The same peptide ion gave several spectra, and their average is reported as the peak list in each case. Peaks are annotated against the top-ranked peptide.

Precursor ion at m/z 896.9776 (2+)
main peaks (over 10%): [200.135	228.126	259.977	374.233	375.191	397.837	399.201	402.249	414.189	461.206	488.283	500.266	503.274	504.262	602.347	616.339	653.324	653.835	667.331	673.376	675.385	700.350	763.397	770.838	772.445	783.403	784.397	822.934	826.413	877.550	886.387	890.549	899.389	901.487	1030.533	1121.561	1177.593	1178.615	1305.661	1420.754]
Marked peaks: 374.233 y3 +NIK | 503.274 y4 +E | 602.347 y5 +V | 673.376 y6 +A | 772.445 y7 +V | 901.487 y8 +E | 1030.533 y9 +E | 1177.593 y10 +F | 1305.661 y11 +Q | 653.324 y11++ | 783.403 y13++ +FL | 228.126 b2 +NI | 375.191 b3 +F | 488.283 b4 +L | 616.339 b5 +Q | 763.397 b6 +F | 200.135 a2 | 414.189 AVEN internal | 653.835 y11++ M+1 | 1178.615 y10 M+1
Call: NIFLQFEEVAVENIK 99%
Share of listed intensity explained: 69%
Cleavages seen: 11 of 14
Order taken from the database: N1-I2, N13-K15

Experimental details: Sample origin: Zea mays. Tandem mass spectra were obtained by CID.